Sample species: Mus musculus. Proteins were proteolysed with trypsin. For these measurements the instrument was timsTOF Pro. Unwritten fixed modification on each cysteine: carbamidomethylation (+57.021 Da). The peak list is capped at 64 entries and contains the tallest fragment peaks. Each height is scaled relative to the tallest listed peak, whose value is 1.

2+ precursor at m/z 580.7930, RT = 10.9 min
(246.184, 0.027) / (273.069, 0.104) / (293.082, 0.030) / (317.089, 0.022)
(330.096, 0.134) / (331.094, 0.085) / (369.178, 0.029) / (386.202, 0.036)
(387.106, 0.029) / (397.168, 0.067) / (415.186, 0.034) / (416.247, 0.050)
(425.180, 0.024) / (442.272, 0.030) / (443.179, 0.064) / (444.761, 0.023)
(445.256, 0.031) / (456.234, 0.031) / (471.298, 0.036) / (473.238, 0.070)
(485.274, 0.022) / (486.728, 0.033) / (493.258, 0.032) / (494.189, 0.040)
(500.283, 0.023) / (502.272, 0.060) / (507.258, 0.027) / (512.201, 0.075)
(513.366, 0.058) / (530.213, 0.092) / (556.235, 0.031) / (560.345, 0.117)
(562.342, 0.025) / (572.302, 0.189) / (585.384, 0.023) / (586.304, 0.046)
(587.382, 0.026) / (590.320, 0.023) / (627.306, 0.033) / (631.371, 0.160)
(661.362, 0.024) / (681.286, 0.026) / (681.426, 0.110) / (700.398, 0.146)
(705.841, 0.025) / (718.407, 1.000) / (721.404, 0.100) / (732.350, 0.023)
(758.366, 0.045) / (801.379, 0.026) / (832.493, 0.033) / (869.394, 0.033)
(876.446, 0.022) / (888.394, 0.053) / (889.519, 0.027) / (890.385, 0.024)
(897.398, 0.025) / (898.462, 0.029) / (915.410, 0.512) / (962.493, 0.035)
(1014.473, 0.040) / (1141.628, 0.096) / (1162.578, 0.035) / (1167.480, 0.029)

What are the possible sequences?
[Formyl]-EDGISAAKDVK
Confidence: 90%

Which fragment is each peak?
y7 at 718.407, b9 at 915.410, y6 at 631.371, y7-18 at 700.398, b3 at 330.096, y5 at 560.345, b2 at 273.069, b5 at 530.213, b5-18 at 512.201, b4 at 443.179, y10^2 at 502.272, y8^2 at 416.247, b10 at 1014.473, int(AAKD) at 386.202, y4-18 at 471.298, y2 at 246.184, b9-18 at 897.398, y9^2 at 444.761

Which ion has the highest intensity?
At m/z 718.407 the ion is y7, which denotes the last 7 residues (SAAKDVK), charge 1+.

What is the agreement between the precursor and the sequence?
Error in ppm: -0.5 (calculated m/z 580.7933).

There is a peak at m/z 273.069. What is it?
At m/z 273.069: b2, corresponding to the first 2 residues (ED), charge 1+.

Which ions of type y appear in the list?
y2, y5, y6, y7, y8, y9 and y10.